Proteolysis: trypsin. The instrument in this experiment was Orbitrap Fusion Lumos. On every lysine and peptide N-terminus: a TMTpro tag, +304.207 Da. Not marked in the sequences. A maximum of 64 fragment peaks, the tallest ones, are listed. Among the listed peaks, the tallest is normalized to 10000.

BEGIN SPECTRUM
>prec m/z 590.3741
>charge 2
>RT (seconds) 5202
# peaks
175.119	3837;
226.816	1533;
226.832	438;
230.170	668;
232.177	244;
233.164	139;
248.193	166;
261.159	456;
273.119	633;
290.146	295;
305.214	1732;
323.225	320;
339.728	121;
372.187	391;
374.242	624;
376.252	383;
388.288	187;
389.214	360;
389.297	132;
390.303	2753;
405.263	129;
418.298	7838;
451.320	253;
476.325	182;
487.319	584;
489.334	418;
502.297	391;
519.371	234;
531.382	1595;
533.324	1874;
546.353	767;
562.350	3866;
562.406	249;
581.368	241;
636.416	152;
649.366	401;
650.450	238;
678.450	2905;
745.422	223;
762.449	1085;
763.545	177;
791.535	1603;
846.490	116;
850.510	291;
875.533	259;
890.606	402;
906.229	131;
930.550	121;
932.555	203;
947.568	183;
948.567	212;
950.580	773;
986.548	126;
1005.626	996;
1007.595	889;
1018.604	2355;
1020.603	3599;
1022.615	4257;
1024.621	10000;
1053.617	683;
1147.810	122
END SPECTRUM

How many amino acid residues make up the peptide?
Length: 7 residues.

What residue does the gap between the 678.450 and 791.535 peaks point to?
They sit 113.085 apart, and that matches leucine or isoleucine (L/I) (residue mass 113.084).

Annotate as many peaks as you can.
175.119 [y1]; 290.146 [y2]; 389.214 [y3]; 502.297 [y4]; 649.366 [y5]; 762.449 [y6]; 418.298 [b1]; 531.382 [b2]; 678.450 [b3]; 791.535 [b4]; 890.606 [b5]; 1005.626 [b6]; 273.119 [y2-NH3]; 372.187 [y3-NH3]; 745.422 [y6-NH3]; 390.303 [a1]; 650.450 [a3]; 581.368 [parent-H2O++]; 374.242 [int LFL]; 305.214 [intact tag]

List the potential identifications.
ILFLVDR
Reliability: 0.99

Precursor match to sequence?
m/z (calc) = 590.3747; error = -1.0 ppm.

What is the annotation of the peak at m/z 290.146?
The peak at m/z 290.146 comes from y2, that is, the last 2 residues (DR), charge 1+.

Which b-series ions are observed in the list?
b1, b2, b3, b4, b5 and b6.